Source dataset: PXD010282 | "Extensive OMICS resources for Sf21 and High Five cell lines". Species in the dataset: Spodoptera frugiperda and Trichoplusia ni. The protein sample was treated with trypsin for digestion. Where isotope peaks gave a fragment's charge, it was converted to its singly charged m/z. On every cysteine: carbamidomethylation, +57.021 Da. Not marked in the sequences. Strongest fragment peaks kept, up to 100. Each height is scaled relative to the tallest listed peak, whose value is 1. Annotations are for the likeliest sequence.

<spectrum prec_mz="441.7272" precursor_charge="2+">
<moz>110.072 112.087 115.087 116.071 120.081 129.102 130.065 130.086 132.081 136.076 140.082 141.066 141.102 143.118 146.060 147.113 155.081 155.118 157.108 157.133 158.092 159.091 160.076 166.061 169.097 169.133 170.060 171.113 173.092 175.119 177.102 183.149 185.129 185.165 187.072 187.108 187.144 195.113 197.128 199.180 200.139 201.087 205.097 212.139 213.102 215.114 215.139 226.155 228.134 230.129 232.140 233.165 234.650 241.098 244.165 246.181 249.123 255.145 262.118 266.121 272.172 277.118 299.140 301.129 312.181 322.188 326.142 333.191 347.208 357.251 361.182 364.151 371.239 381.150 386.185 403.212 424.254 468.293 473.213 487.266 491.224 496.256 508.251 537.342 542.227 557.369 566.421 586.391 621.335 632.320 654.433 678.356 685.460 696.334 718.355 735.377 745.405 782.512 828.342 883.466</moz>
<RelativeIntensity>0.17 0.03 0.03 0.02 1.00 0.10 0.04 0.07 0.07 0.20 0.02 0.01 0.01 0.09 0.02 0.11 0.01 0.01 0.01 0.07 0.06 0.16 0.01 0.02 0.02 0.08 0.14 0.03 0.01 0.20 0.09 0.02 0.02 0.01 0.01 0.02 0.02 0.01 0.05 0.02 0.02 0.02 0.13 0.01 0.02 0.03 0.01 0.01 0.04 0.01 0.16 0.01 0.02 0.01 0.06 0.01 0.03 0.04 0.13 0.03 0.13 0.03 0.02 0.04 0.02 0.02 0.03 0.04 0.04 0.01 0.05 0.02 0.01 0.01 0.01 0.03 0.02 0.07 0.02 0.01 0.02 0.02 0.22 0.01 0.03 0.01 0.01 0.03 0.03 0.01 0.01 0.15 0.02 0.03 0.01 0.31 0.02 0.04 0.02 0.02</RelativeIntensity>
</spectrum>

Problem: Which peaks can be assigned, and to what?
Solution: y1 = 175.119, y2 = 232.140, y3 = 361.182, y4 = 508.251, y5 = 621.335, y6 = 678.356, y7 = 735.377, b2 = 205.097, b3 = 262.118, y1-H2O = 157.108, y1-NH3 = 158.092, y2-NH3 = 215.114, y4-NH3 = 491.224, y7-NH3 = 718.355, a2 = 177.102, internal GI-CO = 143.118, internal GI = 171.113, internal EG = 187.072, internal GGI = 228.134, internal FE-CO = 249.123, internal FE = 277.118, imm(R-NH3) = 112.087, imm(F) = 120.081

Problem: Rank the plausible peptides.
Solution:
- FGGIFEGR, 99%